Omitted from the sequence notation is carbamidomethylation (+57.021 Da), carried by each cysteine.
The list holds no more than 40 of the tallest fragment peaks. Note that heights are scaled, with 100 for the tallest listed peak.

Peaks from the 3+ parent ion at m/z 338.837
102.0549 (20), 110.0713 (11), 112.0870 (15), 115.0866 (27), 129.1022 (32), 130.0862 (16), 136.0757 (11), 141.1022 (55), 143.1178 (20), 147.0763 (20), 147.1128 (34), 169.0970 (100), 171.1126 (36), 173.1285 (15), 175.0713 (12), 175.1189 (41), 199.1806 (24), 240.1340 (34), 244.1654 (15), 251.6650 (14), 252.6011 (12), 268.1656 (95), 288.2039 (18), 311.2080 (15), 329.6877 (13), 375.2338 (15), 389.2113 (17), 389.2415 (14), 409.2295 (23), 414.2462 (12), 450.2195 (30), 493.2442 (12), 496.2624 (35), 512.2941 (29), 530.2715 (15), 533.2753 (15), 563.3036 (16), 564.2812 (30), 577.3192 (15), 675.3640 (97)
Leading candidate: SSGSSLSPHR (0.90)
Modifications: none
Theoretical neutral mass: 1013.4890 Da
Bonds covered: 4 of 9
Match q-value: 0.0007
Observed mass: 1013.489 Da
Residues the ladder does not order: G3-L6, P8-H9
Labelled peaks: 110.0713 (imm H); 112.0870 (imm R-NH3); 147.0763 (a2); 175.0713 (b2); 175.1189 (y1); 409.2295 (y3); 496.2624 (y4)

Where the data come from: The sample was sourced from Nicotiana benthamiana. The sample: material: leaf nuclear fractions and isolated Cajal bodies; extract: fluorescence-activated sorted nuclei and particles, crosslink reversed; method: label-free, Orbitrap Exploris 480, top20 HCD; pooled peak list. Proteins were digested with trypsin. Processing: isotope clusters collapsed and converted to charge 1; other peaks left as measured.